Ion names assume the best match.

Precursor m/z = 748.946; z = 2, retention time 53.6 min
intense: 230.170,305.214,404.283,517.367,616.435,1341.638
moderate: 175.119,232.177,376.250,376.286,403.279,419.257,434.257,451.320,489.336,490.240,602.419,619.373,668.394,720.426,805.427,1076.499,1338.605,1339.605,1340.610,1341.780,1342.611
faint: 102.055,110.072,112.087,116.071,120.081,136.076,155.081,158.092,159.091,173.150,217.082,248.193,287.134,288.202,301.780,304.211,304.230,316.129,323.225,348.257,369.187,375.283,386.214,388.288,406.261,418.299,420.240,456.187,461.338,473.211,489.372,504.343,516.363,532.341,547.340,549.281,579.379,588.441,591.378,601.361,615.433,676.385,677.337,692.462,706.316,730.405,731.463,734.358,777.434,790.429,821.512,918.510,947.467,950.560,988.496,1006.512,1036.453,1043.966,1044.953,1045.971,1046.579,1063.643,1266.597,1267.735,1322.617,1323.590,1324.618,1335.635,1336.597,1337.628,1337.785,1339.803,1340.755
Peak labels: [(102.055, "immonium E"), (305.214, "cleaved tag"), (418.299, "b1"), (451.320, "y1"), (547.340, "b2"), (579.379, "y2"), (676.385, "b3"), (692.462, "y3"), (777.434, "a4"), (805.427, "b4"), (821.512, "y4"), (918.510, "b5"), (1046.579, "b6")]
Assignment: [+304.2071]-IEEELQK[+304.2071]
Confidence: 0.35
Next best: [+304.2071]-EIEELQK[+304.2071] (prob. 0.30); another sequence or form (prob. 0.35)
The evidence is split between these peptides.
Neutral mass: 1495.877 Da

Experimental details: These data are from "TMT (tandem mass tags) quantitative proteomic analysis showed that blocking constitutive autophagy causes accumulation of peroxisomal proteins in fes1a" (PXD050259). The sample originates from Arabidopsis thaliana. Experimental condition: material: seedlings; medium: MS solid medium. Peptides were produced with trypsin as the protease. Setup: Q Exactive HF, HCD.